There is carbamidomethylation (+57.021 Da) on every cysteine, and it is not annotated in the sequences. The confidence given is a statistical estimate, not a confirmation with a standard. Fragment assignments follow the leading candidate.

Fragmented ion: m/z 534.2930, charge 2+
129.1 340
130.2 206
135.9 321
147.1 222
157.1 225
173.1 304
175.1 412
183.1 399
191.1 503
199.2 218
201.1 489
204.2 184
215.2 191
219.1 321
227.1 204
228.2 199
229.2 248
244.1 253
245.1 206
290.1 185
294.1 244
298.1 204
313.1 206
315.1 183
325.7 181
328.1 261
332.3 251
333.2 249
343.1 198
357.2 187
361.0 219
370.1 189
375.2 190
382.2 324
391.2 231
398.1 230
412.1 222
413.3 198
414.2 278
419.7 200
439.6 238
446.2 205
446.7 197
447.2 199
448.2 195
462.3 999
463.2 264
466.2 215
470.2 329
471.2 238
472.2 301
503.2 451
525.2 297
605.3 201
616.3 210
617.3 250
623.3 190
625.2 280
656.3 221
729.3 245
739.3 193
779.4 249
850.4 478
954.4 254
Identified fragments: {"y(1)+ +K": 147.1, "y(2)+ +F": 294.1, "y(4)+ +PA": 462.3, "y(5)+ +Y": 625.2, "y(8)+ +SEI": 954.4, "b(2)+ +LS": 201.1, "y(1)-H2O+": 129.1, "b(2)-H2O+": 183.1, "a(2)+": 173.1, "y(5)++ or b(3)-NH3+": 313.1, "precursor-H2O++": 525.2, "imm Y": 135.9, "y(4)+ 13C": 463.2}
First choice: LSEIYPAFK (confidence 99%)
Share of listed intensity explained: 27%; Source protein: Histidine--tRNA ligase (hisS, Q118Q2); Protein positions: 203-211; Protein's organism: Trichodesmium erythraeum; Measured neutral mass: 1066.571 Da

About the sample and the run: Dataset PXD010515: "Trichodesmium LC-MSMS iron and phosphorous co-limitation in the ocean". The sample material stems from Trichodesmium erythraeum IMS101. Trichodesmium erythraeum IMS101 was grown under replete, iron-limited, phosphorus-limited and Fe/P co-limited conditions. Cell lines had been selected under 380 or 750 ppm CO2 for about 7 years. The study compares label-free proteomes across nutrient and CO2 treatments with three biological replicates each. The sample: strain: IMS101. Proteins were cut into peptides with trypsin. Measurements were performed with Orbitrap Fusion as the instrument. The fragment scans are low resolution (about ±0.5 m/z).